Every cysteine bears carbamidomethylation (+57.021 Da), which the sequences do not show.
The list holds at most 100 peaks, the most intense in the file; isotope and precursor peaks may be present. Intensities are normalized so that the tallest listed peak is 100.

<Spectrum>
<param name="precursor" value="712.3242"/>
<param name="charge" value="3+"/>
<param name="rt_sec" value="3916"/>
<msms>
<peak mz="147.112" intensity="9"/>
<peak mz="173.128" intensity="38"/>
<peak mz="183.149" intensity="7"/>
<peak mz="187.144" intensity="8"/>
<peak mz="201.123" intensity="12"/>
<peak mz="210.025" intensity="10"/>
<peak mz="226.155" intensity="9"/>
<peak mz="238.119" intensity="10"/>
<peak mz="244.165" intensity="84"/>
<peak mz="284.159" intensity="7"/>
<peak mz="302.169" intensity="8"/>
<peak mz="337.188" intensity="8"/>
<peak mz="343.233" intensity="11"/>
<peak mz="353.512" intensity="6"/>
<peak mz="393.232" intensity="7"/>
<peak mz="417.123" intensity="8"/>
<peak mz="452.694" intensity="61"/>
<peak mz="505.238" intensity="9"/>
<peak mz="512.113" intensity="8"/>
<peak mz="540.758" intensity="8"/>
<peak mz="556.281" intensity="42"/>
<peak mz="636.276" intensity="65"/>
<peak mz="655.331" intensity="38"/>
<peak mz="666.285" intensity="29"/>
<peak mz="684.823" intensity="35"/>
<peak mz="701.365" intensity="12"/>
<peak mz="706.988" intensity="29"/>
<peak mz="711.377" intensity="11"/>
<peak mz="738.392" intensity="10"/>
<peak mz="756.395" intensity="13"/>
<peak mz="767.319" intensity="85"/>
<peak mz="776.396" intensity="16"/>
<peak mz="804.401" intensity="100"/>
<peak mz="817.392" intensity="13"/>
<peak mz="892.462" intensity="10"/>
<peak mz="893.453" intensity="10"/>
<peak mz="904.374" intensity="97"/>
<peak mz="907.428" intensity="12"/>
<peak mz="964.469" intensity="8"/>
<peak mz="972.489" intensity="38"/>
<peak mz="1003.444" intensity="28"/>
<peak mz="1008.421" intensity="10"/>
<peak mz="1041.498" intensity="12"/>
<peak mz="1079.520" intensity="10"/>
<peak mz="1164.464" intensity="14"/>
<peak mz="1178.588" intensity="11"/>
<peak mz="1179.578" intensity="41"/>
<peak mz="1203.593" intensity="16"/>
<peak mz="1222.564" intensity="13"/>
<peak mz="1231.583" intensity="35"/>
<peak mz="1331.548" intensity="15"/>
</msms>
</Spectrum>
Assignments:
* 505.24 = y4+
* 636.28 = y5+ +M
* 767.32 = y6+ +M
* 904.37 = y7+ +H
* 452.69 = y7++
* 1003.44 = y8+ +V
* 1331.55 = y11+ +PAC
* 666.29 = y11++
* 556.28 = b5+
* 804.40 = b7+ +TF
* 972.49 = b9+ +PA
* 1231.58 = b11+ +CV
* 684.82 = b12++ +H
* 1203.59 = a11+
Likeliest peptide: RANVDTFPACVHMMSNER, probable, 90%
Theoretical neutral mass: 2133.9506 Da | Cleavages seen: 8 of 17 | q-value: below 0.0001 | Species: Caenorhabditis elegans | Neutral mass: 2133.951 Da | Residues the ladder does not order: R1-D5, T6-F7, P8-A9, S15-R18
Likely interfering peptide: LPFTAHAPEDVPK [z=2] - y1+ 147.11, y2+ 244.17, y3+ 343.23, b7+ 738.39, b10+ 1079.52, b11+ 1178.59

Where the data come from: The origin of the sample is Caenorhabditis elegans. Sample details: material: whole worms; extract: tryptic digest of worm lysate. Protease for the digest: trypsin. Tandem mass spectra were obtained on Q Exactive.